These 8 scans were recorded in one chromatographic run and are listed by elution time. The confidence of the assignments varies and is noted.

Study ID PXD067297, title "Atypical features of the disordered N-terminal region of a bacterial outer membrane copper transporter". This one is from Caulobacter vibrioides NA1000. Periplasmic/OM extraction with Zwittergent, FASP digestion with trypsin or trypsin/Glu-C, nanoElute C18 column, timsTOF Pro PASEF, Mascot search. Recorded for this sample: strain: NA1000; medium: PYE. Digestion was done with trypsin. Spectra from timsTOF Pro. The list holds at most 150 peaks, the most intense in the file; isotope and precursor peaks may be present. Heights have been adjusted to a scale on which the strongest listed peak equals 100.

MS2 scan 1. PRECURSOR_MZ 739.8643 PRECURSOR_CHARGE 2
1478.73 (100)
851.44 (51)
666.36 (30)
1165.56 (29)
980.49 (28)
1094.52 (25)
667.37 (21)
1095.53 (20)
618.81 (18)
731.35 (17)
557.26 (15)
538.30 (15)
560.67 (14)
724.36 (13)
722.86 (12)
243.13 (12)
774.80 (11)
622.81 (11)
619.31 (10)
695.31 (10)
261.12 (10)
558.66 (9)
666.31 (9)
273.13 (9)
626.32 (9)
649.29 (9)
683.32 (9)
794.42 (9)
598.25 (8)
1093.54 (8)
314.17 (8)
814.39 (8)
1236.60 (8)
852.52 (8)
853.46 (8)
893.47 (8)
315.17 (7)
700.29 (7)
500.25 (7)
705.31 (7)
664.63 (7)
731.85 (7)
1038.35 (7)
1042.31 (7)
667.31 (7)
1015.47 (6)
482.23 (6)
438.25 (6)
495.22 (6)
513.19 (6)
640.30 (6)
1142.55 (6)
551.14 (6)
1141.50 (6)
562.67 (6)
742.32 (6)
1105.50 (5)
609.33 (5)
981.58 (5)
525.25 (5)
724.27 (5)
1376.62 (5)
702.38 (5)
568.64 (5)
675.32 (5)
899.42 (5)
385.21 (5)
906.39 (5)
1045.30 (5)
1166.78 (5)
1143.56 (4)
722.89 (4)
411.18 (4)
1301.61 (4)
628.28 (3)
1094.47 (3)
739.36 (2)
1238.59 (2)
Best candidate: IEAANQ[+0.9840]GQGATVYR (confidence 0.99)
Theoretical neutral mass: 1477.7161 Da; Matched intensity: 53%; Protein: Leucine--tRNA ligase (leuS, B8GW27); Taxon: Caulobacter vibrioides; Order taken from the database: T11-R14
Peak labels:
538.30 y4
609.33 y5
666.36 y6
794.42 y7
851.44 y8
980.49 y9
1094.52 y10
1165.56 y11
1236.60 y12
618.81 y12++
683.32 y13++
243.13 b2
314.17 b3
385.21 b4
628.28 b6
482.23 b5-NH3
731.35 precursor-NH3++
1478.73 precursor
619.31 y12++ 13C
667.37 y6 13C
731.85 precursor-NH3++ 13C
1095.53 y10 13C

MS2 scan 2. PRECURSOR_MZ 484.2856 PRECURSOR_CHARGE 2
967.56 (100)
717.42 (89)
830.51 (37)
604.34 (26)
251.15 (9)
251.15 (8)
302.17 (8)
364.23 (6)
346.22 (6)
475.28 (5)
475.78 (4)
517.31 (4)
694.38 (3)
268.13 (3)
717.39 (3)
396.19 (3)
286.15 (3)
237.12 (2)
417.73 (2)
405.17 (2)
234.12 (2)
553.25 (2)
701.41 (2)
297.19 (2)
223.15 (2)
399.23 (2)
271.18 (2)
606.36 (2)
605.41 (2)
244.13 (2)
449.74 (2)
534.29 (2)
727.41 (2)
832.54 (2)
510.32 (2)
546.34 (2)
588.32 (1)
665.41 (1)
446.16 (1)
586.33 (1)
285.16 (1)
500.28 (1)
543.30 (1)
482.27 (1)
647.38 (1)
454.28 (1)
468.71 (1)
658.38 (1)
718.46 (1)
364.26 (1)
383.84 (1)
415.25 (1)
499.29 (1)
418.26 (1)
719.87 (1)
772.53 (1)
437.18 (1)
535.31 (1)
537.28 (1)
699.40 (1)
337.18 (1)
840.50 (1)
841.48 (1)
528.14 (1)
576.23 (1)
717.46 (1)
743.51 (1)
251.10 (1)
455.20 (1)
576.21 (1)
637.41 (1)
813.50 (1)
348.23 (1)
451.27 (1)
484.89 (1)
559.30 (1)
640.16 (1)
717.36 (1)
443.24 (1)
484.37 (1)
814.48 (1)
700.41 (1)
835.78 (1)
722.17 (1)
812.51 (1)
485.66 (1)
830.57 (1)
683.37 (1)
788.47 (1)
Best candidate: HLISTLQR (confidence 0.99)
Theoretical neutral mass: 966.5611 Da; Matched intensity: 78%; Protein: DNA-directed RNA polymerase subunit omega (rpoZ, B8H618); Taxon: Caulobacter vibrioides; Order taken from the database: T5-L6, Q7-R8
Peak labels:
517.31 y4
604.34 y5
717.42 y6
830.51 y7
251.15 b2
364.23 b3
451.27 b4
665.41 b6
286.15 y2-NH3
399.23 y3-NH3
500.28 y4-NH3
586.33 y5-H2O
699.40 y6-H2O
812.51 y7-H2O
346.22 b3-H2O
647.38 b6-H2O
223.15 a2
637.41 a6
475.28 precursor-H2O++
967.56 precursor
302.17 internal IST
415.25 internal LIST
475.78 precursor-H2O++ 13C
700.41 y6-H2O 13C

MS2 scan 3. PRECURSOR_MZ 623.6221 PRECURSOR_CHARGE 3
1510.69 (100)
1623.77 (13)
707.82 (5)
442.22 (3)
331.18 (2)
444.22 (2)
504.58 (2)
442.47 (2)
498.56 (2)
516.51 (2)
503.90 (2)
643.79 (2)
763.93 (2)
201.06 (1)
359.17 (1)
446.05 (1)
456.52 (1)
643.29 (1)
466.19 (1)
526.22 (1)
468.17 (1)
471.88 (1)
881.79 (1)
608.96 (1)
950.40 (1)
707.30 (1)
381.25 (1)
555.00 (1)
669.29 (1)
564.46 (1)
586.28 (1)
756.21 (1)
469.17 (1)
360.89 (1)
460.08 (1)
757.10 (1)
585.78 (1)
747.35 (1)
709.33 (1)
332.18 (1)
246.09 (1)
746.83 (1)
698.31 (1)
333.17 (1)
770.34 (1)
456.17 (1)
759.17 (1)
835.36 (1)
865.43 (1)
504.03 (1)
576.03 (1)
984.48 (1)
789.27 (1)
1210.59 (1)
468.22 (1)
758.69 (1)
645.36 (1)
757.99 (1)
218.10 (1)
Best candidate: GGMLPQDDTAPGQ[+0.9840]RPGDR (confidence 0.80)
Peak labels:
444.22 y4
442.22 y8++
585.78 y11++
643.29 y12++
1510.69 y14
1623.77 y15
246.09 b3
359.17 b4
865.43 y8-H2O
698.31 y13-H2O++
746.83 y14-H2O++
218.10 a3
643.79 y12++ 13C

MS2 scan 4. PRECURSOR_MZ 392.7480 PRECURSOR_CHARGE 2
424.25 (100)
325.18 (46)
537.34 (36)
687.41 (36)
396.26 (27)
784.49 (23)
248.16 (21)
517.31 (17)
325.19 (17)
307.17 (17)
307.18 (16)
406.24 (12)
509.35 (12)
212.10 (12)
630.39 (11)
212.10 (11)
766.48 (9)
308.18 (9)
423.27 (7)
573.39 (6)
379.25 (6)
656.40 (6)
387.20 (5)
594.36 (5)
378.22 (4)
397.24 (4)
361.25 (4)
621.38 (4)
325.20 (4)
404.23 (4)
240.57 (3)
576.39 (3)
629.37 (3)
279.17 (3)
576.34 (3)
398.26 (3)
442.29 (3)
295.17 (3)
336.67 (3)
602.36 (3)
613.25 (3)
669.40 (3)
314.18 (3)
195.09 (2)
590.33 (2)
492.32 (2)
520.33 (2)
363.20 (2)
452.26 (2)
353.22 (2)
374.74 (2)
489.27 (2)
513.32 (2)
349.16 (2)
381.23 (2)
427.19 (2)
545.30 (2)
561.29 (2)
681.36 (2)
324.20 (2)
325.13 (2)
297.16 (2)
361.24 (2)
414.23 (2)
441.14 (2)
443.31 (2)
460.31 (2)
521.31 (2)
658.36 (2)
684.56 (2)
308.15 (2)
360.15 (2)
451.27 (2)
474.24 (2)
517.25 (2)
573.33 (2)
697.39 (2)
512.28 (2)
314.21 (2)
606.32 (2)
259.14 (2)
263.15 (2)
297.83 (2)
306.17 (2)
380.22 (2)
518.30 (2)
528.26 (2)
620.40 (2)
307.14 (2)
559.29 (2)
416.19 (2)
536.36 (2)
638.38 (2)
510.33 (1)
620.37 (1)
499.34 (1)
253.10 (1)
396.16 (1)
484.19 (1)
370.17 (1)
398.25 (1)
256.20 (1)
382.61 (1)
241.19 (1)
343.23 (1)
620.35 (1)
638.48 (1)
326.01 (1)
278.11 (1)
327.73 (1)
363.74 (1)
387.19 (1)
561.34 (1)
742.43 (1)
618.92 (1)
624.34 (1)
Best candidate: QT[-18.0106]LVLTK (confidence 0.85)
Theoretical neutral mass: 783.4854 Da; Matched intensity: 45%; Protein: Large ribosomal subunit protein uL4 (rplD, B8H4D5); Taxon: Caulobacter vibrioides; Order taken from the database: Q1-T2
Peak labels:
248.16 y2
361.24 y3
460.31 y4
573.39 y5
212.10 b2
325.19 b3
424.25 b4
537.34 b5
638.38 b6
343.23 y3-H2O
307.18 b3-H2O
406.24 b4-H2O
620.37 b6-H2O
396.26 a4
509.35 a5
784.49 precursor
314.21 internal VLT

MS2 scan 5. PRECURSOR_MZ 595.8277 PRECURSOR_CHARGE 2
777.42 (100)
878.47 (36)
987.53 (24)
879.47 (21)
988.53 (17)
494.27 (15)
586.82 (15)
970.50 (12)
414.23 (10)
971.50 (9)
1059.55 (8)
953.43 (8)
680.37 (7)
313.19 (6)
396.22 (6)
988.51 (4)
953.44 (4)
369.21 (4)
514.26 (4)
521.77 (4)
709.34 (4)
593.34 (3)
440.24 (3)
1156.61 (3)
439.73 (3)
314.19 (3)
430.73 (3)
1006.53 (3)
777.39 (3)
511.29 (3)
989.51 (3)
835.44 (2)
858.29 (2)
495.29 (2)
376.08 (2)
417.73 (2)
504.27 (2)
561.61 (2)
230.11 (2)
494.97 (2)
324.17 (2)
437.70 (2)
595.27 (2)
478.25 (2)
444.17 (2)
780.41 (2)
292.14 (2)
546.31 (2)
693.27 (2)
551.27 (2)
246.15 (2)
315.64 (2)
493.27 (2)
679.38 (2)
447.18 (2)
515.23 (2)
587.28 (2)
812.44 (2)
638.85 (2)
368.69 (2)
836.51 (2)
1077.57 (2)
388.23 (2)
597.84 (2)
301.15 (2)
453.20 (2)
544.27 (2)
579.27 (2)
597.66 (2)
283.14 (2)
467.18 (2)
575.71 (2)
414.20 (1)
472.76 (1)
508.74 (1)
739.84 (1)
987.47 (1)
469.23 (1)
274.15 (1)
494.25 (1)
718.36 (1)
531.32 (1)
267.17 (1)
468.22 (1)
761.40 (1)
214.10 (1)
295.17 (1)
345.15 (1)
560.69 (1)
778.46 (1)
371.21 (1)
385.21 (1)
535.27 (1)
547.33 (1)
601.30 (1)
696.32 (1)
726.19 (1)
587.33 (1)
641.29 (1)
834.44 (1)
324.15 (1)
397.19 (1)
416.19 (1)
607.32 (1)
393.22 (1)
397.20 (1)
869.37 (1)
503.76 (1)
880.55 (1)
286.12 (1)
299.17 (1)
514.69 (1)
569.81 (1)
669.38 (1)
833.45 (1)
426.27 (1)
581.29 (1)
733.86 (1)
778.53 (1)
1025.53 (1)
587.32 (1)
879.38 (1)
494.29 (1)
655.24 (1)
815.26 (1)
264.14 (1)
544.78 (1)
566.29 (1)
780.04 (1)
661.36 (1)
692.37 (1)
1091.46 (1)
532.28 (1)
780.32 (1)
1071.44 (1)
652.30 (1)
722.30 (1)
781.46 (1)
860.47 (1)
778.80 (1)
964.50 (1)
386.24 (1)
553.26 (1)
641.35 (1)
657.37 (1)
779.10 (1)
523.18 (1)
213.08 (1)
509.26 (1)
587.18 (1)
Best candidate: LAQTPSVTFAR (confidence 0.99)
Theoretical neutral mass: 1189.6455 Da; Matched intensity: 53%; Protein: Vitamin B12 receptor (CCNA_01826, A0A0H3C7I0); Taxon: Caulobacter vibrioides; Order taken from the database: A10-R11
Peak labels:
246.15 y2
393.22 y3
494.27 y4
593.34 y5
680.37 y6
777.42 y7
878.47 y8
439.73 y8++
1006.53 y9
503.76 y9++
1077.57 y10
313.19 b3
414.23 b4
511.29 b5
860.47 y8-H2O
430.73 y8-H2O++
988.51 y9-H2O
1059.55 y10-H2O
295.17 b3-H2O
396.22 b4-H2O
397.20 b4-NH3
493.27 b5-H2O
581.29 b6-NH3
679.38 b7-H2O
386.24 a4
586.82 precursor-H2O++
230.11 internal QT
301.15 internal AQT
385.21 internal TPSV
314.19 b3 13C
587.32 precursor-H2O++ 13C
879.47 y8 13C
989.51 y9-H2O 13C

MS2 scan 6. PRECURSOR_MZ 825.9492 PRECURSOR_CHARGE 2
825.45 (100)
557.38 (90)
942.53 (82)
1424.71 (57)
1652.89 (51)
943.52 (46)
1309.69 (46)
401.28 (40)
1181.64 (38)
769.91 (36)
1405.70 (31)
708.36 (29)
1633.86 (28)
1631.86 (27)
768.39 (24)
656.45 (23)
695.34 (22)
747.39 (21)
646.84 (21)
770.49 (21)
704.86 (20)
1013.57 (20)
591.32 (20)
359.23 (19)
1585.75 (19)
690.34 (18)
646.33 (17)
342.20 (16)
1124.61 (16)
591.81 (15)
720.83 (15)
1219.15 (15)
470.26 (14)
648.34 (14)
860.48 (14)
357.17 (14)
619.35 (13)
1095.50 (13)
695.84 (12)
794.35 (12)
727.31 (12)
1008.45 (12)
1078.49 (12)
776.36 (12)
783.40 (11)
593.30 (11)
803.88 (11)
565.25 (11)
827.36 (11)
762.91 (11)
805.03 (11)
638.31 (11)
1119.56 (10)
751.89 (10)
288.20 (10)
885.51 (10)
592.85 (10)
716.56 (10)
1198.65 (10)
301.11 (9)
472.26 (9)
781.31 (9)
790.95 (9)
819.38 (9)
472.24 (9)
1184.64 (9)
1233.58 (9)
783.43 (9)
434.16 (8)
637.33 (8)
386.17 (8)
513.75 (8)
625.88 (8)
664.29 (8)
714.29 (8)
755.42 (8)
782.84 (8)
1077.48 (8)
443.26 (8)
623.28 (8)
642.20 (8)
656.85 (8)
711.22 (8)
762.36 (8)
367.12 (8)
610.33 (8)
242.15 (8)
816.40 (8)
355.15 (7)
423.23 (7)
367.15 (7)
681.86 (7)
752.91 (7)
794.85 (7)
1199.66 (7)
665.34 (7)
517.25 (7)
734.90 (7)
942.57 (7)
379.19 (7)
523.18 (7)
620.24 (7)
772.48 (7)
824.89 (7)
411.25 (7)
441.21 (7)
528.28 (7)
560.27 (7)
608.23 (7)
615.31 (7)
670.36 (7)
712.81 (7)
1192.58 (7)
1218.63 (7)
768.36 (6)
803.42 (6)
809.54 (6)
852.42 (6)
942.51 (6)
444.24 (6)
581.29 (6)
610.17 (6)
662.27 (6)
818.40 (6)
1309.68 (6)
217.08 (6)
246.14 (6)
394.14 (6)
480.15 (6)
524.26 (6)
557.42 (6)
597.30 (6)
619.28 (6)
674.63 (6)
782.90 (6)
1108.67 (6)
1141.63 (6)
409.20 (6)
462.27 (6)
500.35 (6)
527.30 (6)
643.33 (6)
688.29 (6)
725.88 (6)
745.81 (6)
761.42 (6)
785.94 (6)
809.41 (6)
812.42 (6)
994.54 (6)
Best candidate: LLDQGQ[-17.0265]AGDNVGVLLR (confidence 0.40)
Peak labels:
288.20 y2
401.28 y3
500.35 y4
557.38 y5
656.45 y6
770.49 y7
885.51 y8
443.26 y8++
942.53 y9
1013.57 y10
1124.61 y11
1181.64 y12
591.32 y12++
1309.69 y13
1424.71 y14
342.20 b3
470.26 b4
638.31 b6
646.33 y13-H2O++
646.84 y13-NH3++
1077.48 b11-NH3
1233.58 b13-NH3
386.17 internal GDNV
943.52 y9 13C

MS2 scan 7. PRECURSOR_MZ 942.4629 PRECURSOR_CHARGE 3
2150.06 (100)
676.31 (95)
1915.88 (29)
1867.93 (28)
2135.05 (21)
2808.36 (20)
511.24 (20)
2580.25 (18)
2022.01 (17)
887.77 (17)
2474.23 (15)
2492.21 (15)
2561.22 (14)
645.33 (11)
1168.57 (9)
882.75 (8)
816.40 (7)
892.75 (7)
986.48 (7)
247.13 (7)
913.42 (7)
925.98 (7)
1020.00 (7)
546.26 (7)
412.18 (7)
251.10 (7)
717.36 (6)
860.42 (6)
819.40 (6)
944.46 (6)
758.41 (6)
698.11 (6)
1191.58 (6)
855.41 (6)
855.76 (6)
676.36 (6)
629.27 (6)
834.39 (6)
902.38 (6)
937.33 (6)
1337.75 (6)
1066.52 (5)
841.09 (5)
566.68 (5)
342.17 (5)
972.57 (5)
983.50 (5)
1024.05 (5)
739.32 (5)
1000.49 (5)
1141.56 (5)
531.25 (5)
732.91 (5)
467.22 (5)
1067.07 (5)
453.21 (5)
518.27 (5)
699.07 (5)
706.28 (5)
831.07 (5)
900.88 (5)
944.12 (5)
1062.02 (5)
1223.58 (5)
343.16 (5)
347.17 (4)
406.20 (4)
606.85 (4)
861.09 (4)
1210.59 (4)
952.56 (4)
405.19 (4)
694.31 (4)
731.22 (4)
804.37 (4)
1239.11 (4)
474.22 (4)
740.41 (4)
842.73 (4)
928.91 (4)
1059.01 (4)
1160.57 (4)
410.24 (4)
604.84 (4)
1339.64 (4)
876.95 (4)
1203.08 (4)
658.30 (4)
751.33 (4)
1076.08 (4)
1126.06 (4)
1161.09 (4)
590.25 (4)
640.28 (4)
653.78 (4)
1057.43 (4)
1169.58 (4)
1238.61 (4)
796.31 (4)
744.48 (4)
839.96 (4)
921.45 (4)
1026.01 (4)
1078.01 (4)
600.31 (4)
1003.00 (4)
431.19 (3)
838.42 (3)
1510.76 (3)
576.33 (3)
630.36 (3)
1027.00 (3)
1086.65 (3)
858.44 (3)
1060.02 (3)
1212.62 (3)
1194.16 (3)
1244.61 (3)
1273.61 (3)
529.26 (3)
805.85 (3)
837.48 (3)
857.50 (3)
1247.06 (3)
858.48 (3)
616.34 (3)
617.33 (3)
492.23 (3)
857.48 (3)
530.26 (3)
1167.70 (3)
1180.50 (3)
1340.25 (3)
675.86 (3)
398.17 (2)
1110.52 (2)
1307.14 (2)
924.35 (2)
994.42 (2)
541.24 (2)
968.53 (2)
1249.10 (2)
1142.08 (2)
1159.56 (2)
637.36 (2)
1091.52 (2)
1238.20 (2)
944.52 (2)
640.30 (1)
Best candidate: AAAQGFVLVINNRPDGEDPGQPSSASVE (confidence 0.90)
Theoretical neutral mass: 2824.3628 Da; Matched intensity: 39%; Protein: Phosphatase (CCNA_00973, A0A0H3C6T6); Taxon: Caulobacter vibrioides; Order taken from the database: A1-F6, I10-E17, P19-G20, P22-S23
Peak labels:
247.13 y2
405.19 y4
492.23 y5
676.31 y7
804.37 y8
546.26 b6
645.33 b7
758.41 b8
857.48 b9
876.95 b17++
1867.93 b18
2022.01 b20
2150.06 b21
2492.21 b25
1339.64 b27++
474.22 y5-H2O
658.30 y7-H2O
805.85 y16-NH3++
740.41 b8-H2O
952.56 b10-H2O
1003.00 b20-NH3++
1066.52 b21-H2O++
2474.23 b25-H2O
2561.22 b26-H2O
518.27 a6
343.16 internal PSSA
398.17 internal DPGQ
529.26 internal PSSASV
858.48 b9 13C

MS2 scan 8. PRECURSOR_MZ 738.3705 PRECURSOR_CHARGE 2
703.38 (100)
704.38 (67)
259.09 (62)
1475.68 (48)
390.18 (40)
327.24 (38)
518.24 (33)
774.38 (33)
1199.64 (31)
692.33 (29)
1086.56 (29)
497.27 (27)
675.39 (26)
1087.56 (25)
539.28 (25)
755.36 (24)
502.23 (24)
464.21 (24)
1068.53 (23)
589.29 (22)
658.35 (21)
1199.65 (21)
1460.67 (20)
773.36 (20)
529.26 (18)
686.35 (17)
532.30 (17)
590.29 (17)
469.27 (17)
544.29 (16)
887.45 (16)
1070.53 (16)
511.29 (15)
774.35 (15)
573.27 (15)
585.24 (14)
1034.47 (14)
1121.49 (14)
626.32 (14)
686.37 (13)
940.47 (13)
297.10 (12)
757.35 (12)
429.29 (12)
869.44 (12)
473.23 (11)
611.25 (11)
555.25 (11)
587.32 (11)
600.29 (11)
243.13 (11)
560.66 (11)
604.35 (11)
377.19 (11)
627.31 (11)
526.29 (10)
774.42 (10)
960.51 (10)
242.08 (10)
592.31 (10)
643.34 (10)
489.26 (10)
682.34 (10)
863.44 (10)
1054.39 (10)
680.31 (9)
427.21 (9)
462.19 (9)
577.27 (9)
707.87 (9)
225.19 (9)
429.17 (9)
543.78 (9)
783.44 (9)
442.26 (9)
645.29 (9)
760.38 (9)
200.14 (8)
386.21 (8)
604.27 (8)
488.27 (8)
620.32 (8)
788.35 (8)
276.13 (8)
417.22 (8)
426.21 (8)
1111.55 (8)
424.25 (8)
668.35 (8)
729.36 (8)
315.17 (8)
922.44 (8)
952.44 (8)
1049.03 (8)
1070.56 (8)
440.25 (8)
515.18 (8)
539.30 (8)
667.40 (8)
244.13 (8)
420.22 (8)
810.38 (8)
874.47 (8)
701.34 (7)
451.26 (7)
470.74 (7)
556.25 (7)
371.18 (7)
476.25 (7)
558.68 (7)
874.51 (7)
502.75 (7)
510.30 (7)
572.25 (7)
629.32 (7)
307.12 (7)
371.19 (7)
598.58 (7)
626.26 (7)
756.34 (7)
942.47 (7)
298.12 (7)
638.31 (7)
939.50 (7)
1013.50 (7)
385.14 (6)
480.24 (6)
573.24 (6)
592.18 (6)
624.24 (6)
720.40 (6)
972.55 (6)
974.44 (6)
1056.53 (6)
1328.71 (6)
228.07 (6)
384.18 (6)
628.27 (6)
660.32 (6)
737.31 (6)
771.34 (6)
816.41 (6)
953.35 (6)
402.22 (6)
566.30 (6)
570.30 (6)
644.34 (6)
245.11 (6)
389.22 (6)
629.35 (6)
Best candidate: AIGLSNFPSAQLEE (confidence 0.99)
Theoretical neutral mass: 1474.7304 Da; Matched intensity: 34%; Protein: 2,5-diketo-D-gluconic acid reductase (CCNA_03541, A0A0H3CDD0); Taxon: Caulobacter vibrioides; Order taken from the database: A1-L4, N6-F7, P8-S9
Peak labels:
390.18 y3
518.24 y4
589.29 y5
773.36 y7
1034.47 y9
1121.49 y10
442.26 b5
703.38 b7
887.45 b9
1086.56 b11
1199.64 b12
259.09 y2-H2O
572.25 y5-NH3
755.36 y7-H2O
756.34 y7-NH3
424.25 b5-H2O
539.28 b6-NH3
686.35 b7-NH3
869.44 b9-H2O
940.47 b10-H2O
1068.53 b11-H2O
729.36 precursor-H2O++
371.19 internal QLE
384.18 internal PSAQ
497.27 internal PSAQL
590.29 y5 13C
704.38 b7 13C